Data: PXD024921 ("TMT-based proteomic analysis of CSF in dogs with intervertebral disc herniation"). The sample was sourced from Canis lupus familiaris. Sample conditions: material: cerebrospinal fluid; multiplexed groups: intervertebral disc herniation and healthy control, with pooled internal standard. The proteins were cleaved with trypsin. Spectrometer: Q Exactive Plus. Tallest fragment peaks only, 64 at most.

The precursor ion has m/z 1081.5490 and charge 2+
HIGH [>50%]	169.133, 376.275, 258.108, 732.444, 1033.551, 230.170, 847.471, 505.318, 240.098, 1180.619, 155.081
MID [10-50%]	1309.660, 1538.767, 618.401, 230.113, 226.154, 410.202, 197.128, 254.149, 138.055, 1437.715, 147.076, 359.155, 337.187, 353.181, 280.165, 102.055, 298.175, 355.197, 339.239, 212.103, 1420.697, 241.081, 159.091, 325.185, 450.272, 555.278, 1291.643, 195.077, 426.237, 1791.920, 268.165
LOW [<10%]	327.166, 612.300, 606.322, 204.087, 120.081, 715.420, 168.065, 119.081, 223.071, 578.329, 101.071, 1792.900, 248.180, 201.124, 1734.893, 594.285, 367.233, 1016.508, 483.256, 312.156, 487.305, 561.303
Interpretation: EQIGPVTQEFWDNLEK(+229.16)
Certainty: 80%
Other possibilities: EQLGPVTQEFWDNLEK(+229.16), probability 20%
Observed mass: 2161.083 Da
Ions assigned, assuming the first:
mz,ion
101.071,immonium Q
102.055,a1
120.081,immonium F
155.081,internal GP
159.091,immonium W
169.133,internal PV-28
197.128,internal PV
201.124,internal VT
230.113,a2
230.170,cleaved tag
240.098,b2-18
241.081,b2-17
254.149,internal GPV
258.108,b2
268.165,internal IGP
280.165,internal PVT-18
298.175,internal PVT
353.181,b3-18
355.197,internal GPVT
359.155,internal TQE
367.233,internal IGPV
376.275,y1
410.202,b4-18
426.237,internal PVTQ
487.305,y2-18
505.318,y2
555.278,internal PVTQE
606.322,b6-18
618.401,y3
715.420,y4-17
732.444,y4
847.471,y5
1033.551,y6
1180.619,y7
1291.643,y8-18
1309.660,y8
1420.697,y9-17
1437.715,y9
1538.767,y10
1734.893,y12
1791.920,y13